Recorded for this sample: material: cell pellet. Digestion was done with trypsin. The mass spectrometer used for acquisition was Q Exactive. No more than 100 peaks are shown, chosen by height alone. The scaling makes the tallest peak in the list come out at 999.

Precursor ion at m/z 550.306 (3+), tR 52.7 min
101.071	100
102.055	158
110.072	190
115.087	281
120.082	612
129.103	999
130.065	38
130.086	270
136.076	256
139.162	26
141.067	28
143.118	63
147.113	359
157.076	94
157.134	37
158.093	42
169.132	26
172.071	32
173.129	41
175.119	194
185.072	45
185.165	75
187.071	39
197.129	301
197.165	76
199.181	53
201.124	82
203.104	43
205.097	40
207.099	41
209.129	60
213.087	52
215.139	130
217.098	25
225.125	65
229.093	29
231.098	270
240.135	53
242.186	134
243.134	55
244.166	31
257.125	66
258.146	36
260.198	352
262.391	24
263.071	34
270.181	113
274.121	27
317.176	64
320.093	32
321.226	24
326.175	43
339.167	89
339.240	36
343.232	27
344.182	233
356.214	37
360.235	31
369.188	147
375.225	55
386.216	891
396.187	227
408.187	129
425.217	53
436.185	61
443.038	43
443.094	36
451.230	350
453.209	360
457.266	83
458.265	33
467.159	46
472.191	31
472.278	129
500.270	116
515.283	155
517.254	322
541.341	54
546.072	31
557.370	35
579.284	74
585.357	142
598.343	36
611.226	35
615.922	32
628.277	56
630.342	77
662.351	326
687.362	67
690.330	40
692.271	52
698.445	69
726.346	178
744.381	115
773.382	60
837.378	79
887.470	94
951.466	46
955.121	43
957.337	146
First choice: IKTELLPQFGM[Oxidation]DLK (confidence 99%)
Mods: oxidation on M11
Molecular formula: C75H125N17O22S
Monoisotopic mass: 1647.8906 Da
Residues whose order the peaks leave open: I1-K2, P7-Q8, G10-M11
Assigned peaks: 147.11 y1 +K, 260.20 y2 +L, 375.23 y3 +D, 579.28 y5 +GM[Oxidation], 726.35 y6 +F, 951.47 y8 +PQ, 242.19 b2 +IK, 343.23 b3 +T, 472.28 b4 +E, 585.36 b5 +L, 698.45 b6 +L, 129.10 y1-H2O, 130.09 y1-NH3, 458.27 y4-CH4SO, 515.28 y5-CH4SO, 662.35 y6-CH4SO, 837.38 y7-NH3, 887.47 y8-CH4SO, 557.37 a5, 320.09 int GM[Oxidation]D, 326.18 int TEL-H2O, 344.18 int TEL, 457.27 int TELL, 467.16 int FGM[Oxidation]D, 692.27 int PQFGM[Oxidation]D, 101.07 imm(Q), 102.06 imm(E), 120.08 imm(F)